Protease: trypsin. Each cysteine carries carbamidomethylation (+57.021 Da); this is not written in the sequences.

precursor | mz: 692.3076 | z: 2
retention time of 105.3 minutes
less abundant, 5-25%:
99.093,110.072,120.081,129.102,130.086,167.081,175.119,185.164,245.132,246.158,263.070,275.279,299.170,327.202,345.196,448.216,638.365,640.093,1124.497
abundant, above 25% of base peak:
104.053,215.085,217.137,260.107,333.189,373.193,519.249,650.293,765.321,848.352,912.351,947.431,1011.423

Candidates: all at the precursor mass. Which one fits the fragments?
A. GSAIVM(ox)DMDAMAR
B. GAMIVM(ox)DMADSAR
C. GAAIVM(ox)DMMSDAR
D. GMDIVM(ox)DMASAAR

B; GAMIVM(ox)DMADSAR. Tally of matched b and y ions: 2 for A, 12 for B, 3 for C and 2 for D.

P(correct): 99%
Fragment assignments:
104.053: immonium M
175.119: y1
217.137: MI-CO internal
245.132: MI internal
246.158: y2
260.107: b3
263.070: M(ox)D internal
333.189: y3
345.196: a4
373.193: b4
448.216: y4
519.249: y5
650.293: y6
765.321: y7
848.352: y8-CH4SO
912.351: y8
947.431: y9-CH4SO
1011.423: y9
1124.497: y10